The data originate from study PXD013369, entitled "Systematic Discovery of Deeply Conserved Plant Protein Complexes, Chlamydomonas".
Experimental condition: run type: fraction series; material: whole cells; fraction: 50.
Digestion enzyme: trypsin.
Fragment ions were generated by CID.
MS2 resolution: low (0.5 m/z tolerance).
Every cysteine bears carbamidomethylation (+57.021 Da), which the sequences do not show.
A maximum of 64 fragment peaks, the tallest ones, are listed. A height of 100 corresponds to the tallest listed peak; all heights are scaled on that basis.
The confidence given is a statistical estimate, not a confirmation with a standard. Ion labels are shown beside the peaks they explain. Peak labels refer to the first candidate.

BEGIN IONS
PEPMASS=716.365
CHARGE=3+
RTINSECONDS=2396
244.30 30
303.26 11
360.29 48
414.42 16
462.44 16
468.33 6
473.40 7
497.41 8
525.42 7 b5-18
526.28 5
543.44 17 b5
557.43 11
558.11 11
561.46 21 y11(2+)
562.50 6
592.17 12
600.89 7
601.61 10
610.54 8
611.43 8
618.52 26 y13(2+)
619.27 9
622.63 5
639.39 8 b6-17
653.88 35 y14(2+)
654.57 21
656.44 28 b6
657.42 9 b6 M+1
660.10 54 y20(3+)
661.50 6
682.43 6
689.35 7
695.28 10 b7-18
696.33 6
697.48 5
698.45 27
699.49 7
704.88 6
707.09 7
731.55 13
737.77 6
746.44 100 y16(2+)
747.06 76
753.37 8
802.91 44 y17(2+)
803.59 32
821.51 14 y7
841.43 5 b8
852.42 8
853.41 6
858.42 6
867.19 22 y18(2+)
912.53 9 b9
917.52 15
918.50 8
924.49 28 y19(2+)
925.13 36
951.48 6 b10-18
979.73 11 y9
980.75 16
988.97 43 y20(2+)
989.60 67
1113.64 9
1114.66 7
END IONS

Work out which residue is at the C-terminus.
Arginine, symbol R.

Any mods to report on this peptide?
Modifications to report: none.

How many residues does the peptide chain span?
Number of residues: 22.

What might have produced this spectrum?
AVEDQLGQAGGAASAPDHLALR (0.99)

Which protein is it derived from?
OTU domain-containing protein (CHLRE_01g028550v5, A0A2K3E6J5), residues 241 to 262.